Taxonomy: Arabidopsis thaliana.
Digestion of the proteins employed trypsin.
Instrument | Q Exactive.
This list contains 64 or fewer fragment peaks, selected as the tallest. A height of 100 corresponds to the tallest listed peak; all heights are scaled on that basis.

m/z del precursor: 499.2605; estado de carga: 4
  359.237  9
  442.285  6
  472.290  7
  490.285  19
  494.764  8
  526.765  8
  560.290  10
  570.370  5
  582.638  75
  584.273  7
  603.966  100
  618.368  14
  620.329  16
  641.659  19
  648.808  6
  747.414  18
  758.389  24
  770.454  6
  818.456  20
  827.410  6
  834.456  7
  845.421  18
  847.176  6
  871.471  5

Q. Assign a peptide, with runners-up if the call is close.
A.
#1 AIMRLLEDSM(+15.99)AEKMLAR, highly likely

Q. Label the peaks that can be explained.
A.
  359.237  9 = y3
  442.285  6 = none
  472.290  7 = none
  490.285  19 = y4
  494.764  8 = prec-H2O⁴⁺
  526.765  8 = y9²⁺
  560.290  10 = y14³⁺
  570.370  5 = none
  582.638  75 = none
  584.273  7 = y10²⁺
  603.966  100 = y15³⁺
  618.368  14 = y5
  620.329  16 = none
  641.659  19 = y16³⁺
  648.808  6 = y11²⁺
  747.414  18 = y6
  758.389  24 = none
  770.454  6 = none
  818.456  20 = y7
  827.410  6 = none
  834.456  7 = none
  845.421  18 = none
  847.176  6 = none
  871.471  5 = none

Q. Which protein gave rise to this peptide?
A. Chaperone protein ClpC1, chloroplastic (CLPC1, Q9FI56), residues 871 to 887 (not unique: other genes encoding it, 1).

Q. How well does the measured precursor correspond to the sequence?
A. Using the theoretical m/z of 499.2612, one obtains an error of -1.5 ppm.

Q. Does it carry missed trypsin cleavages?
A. Count: 2. Location: after R4 and K13.